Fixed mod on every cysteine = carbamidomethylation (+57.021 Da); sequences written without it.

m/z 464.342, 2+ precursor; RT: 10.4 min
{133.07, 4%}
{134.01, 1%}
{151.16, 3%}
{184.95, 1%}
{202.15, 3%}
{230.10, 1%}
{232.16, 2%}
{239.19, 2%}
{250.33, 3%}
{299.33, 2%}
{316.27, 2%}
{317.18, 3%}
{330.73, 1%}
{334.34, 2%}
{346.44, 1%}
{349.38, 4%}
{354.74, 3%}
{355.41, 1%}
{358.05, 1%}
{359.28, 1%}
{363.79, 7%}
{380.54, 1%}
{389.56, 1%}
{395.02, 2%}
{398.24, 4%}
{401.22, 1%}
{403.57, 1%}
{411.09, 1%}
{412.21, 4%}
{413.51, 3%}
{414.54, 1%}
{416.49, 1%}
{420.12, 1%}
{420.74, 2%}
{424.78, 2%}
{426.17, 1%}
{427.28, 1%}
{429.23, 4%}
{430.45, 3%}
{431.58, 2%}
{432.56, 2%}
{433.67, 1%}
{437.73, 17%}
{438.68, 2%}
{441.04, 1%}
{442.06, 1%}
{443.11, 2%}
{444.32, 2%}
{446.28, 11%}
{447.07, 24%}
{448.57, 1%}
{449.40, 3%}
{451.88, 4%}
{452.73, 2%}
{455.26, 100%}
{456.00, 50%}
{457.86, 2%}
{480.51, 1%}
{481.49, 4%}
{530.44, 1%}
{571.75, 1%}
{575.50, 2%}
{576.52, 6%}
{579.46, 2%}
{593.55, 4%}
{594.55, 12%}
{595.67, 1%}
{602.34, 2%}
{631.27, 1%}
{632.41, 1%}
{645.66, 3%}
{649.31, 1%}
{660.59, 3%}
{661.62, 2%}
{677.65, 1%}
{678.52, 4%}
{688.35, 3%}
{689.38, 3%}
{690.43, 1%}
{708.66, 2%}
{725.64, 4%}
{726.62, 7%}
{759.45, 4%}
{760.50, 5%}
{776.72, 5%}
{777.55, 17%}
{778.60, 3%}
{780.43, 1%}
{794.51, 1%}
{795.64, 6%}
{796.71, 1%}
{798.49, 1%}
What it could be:
1. SNK[Label:2H(4)]IK[Label:2H(4)]VVK[Label:2H(4)] (99%)
PTMs: a SILAC label on K3, a SILAC label on K5 and a SILAC label on K8
Chemical formula: C41H66[2H]12N12O11
Explained intensity: 44%
Cleavages seen: 6 of 7
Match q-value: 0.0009
Neutral mass: 926.669 Da
Fragment assignments: 151.16 (y1), 202.15 (b2), 250.33 (y2), 316.27 (b3-H2O), 317.18 (b3-NH3), 334.34 (b3), 349.38 (y3), 429.23 (b4-H2O), 455.26 (parent-H2O++), 481.49 (y4), 576.52 (y5-H2O), 579.46 (b5), 594.55 (y5), 595.67 (y5 isotope), 660.59 (b6-H2O), 661.62 (b6-H2O isotope), 678.52 (b6), 726.62 (y6), 760.50 (b7-NH3), 777.55 (b7), 778.60 (b7 isotope)

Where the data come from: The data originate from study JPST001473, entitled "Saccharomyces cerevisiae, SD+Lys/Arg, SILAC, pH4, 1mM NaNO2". Species: Saccharomyces cerevisiae. Conditions of this sample: material: whole cells; medium: SD medium pH 4.0 with arginine and lysine; time: 1 h; extract: SDS-PAGE gel slice, trypsin digest; silac mix: light untreated control and heavy 1 mM NaNO2. The peptides result from digestion with trypsin. The spectra come from LTQ Orbitrap, and fragmentation was by CID. Low-resolution MS/MS; allow 0.5 m/z on fragment masses.